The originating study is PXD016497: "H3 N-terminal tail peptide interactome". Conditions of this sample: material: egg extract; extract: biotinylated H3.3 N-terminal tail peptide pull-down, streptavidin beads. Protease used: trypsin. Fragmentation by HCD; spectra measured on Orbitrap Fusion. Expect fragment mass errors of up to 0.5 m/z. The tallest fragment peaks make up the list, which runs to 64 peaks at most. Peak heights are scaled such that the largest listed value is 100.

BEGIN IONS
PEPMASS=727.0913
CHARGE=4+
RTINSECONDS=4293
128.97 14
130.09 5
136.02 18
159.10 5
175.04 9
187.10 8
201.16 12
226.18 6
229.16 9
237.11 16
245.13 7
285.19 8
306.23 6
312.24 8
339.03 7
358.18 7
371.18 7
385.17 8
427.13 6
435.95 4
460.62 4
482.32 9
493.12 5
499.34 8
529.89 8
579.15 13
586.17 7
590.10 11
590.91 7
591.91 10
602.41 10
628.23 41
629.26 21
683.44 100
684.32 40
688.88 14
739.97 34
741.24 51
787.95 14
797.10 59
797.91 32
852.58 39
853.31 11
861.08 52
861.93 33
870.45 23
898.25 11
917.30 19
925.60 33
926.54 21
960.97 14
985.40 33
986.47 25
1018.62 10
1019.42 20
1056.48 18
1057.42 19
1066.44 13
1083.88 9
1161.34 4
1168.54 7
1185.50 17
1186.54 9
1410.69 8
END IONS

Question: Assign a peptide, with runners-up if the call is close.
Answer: RLDNELEDAEQNLGESEIRDAMMAR
Assignment confidence: high, 99%

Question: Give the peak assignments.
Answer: 175.04 -> y1, 579.15 -> y5, 482.32 -> y8(2+), 683.44 -> y12(2+), 739.97 -> y13(2+), 797.10 -> y14(2+), 861.08 -> y15(2+), 925.60 -> y16(2+), 960.97 -> y17(2+), 1018.62 -> y18(2+), 917.30 -> y24(3+), 136.02 -> b2(2+), 385.17 -> b3, 499.34 -> b4, 628.23 -> b5, 741.24 -> b6, 371.18 -> b6(2+), 870.45 -> b7, 435.95 -> b7(2+), 985.40 -> b8, 493.12 -> b8(2+), 1056.48 -> b9, 1185.50 -> b10, 229.16 -> y2-NH3, 787.95 -> y14-H2O(2+), 853.31 -> b7-NH3, 1168.54 -> b10-NH3, 1019.42 -> b18-H2O(2+), 629.26 -> b5 M+1, 986.47 -> b8 M+1, 1186.54 -> b10 M+1